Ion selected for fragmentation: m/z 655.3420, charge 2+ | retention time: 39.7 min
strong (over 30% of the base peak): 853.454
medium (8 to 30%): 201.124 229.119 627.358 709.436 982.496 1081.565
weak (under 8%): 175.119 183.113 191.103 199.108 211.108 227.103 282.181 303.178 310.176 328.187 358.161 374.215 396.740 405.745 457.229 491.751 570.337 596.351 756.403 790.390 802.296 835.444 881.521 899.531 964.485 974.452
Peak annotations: y1 +R 175.119, y2 +Q 303.178, y3 +A 374.215, y5 +PV 570.337, y6 +G 627.358, y7 +E 756.403, y8 +P 853.454, y9 +E 982.496, y9++ 491.751, y10 +V 1081.565, b2 +EV 229.119, b3 +V 328.187, b4 +E 457.229, y8-H2O 835.444, y9-H2O 964.485, b2-H2O 211.108, b3-H2O 310.176, a2 201.124, int(EP-CO) 199.108, int(EP) 227.103
Best match: EVVEPEGPVAQR, 99%
Modified residues: none | Elemental formula: C56H92N16O20 | Matched intensity: 81% | Organism: Homo sapiens

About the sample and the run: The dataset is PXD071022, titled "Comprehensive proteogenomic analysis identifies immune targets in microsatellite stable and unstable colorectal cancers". Organism of origin: Homo sapiens. The sample: material: primary tumor tissue (colon); clinical group: colorectal adenocarcinoma; extract: HLA class I peptides (W6/32 immunoprecipitation). Protease treatment was omitted before the peptides were measured. The experiment used Orbitrap Ascend as its mass spectrometer.